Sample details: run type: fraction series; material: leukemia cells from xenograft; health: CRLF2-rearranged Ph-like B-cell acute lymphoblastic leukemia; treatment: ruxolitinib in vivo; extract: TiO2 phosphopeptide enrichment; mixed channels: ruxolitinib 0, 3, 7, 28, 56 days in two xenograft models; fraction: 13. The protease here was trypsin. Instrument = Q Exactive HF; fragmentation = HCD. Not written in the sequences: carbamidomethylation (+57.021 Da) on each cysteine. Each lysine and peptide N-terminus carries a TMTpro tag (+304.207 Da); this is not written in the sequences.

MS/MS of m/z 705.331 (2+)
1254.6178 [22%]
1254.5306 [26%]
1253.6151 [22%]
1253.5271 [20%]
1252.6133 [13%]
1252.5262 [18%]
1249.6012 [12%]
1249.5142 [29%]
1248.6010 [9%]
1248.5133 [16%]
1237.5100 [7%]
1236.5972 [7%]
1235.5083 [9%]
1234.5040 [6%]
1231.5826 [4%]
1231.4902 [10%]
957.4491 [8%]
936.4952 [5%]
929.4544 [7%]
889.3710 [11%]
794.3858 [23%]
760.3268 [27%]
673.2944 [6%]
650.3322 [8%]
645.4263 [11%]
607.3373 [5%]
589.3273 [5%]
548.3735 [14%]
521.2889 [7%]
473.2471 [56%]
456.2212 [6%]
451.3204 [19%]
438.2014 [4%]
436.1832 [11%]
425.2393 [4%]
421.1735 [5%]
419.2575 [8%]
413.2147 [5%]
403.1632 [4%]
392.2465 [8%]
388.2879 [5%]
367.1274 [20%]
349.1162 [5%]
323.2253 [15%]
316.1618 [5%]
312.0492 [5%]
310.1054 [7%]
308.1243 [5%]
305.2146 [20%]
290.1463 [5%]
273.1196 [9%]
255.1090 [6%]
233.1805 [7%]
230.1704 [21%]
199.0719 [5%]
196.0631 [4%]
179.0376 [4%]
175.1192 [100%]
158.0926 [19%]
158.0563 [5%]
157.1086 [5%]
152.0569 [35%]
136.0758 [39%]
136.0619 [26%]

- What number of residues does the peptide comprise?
  A total of 9 residues.

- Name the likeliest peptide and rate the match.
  {"SQ[Deamidated]ESGYYDR": 0.99}

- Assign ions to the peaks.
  {"136.08": "imm Y", "157.11": "y1-H2O", "158.09": "y1-NH3", "175.12": "y1", "273.12": "y2-NH3", "290.15": "y2", "305.21": "intact tag", "308.12": "internal-SGY", "392.25": "b1", "436.18": "y3-NH3", "521.29": "b2", "650.33": "b3", "673.29": "y5", "760.33": "y6", "794.39": "b5", "889.37": "y7", "929.45": "a6", "957.45": "b6"}